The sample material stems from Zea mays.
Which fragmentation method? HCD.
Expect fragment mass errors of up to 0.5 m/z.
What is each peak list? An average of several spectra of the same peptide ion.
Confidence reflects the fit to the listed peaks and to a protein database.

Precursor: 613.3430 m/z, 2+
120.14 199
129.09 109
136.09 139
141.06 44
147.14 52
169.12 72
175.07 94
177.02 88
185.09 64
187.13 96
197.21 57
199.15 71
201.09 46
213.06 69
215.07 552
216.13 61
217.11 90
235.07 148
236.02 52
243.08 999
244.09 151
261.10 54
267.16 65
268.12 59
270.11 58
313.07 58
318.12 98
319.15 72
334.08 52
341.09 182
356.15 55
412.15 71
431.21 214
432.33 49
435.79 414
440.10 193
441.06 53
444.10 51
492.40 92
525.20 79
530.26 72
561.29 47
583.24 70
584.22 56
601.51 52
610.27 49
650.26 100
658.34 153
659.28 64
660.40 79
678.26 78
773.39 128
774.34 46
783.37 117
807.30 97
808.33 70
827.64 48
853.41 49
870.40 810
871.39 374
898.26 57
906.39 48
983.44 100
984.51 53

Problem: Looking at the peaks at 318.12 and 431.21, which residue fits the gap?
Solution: Measured gap 113.09 versus residue mass 113.08: a match to leucine or isoleucine (L/I).

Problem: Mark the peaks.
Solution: 147.14 y(1)+ +K, 261.10 y(2)+ +N, 318.12 y(3)+ +G, 431.21 y(4)+ +I, 530.26 y(5)+ +V, 658.34 y(7)+ +GA, 773.39 y(8)+ +D, 870.40 y(9)+ +P, 435.79 y(9)++, 983.44 y(10)+ +I, 492.40 y(10)++, 243.08 b(2)+ +LE, 356.15 b(3)+ +I, 129.09 y(1)-H2O+, 853.41 y(9)-NH3+, 678.26 b(7)-H2O+, 215.07 a(2)+, 432.33 y(4)+ isotope, 659.28 y(7)+ isotope, 774.34 y(8)+ isotope, 871.39 y(9)+ isotope, 984.51 y(10)+ isotope

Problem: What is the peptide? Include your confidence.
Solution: LEIPDGAVIGNK [0.99]

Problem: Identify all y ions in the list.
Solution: y1, y2, y3, y4, y5, y7, y8, y9 and y10.

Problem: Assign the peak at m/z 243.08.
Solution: At m/z 243.08 the ion is b(2)+, which denotes the first 2 residues (LE), charge 1+.

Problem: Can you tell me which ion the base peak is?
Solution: Ion b(2)+ is the peak at m/z 243.08: the first 2 residues (LE), charge 1+.

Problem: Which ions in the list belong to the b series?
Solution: b2 and b3.